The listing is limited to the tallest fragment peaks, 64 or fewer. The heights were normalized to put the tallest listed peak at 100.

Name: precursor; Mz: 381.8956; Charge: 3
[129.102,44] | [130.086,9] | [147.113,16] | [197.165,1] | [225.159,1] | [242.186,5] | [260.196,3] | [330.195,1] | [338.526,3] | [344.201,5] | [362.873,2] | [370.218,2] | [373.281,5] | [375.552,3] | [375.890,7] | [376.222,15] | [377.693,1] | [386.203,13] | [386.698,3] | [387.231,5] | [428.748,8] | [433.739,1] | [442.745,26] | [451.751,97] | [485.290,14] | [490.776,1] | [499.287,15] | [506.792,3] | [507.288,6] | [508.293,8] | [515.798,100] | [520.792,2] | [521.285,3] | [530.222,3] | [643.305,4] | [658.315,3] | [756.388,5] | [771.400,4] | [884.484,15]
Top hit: LKEREDIIK
Probability correct: 0.99
Modifications: none
Calculated mass: 1142.6659 Da
Precursor error: -0.8 ppm
Observed mass: 1142.665 Da
Ion assignments: y1-H2O 129.102, y1-NH3 130.086, y1 147.113, b2-NH3 225.159, b2 242.186, y2 260.196, y8^3 344.201, y3 373.281, parent-H2O^3 375.890, parent-NH3^3 376.222, b6-NH3^2 377.693, b6^2 386.203, y6^2 387.231, b7-H2O^2 433.739, b7^2 442.745, y7^2 451.751, b8-NH3^2 490.776, b8^2 499.287, y8-H2O^2 506.792, y8-NH3^2 507.288, y8^2 515.798, internal ERED 530.222, b6 771.400, b7 884.484

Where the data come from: Experimental condition: run type: standard. These are HCD spectra. Sample: chemically synthesised peptides.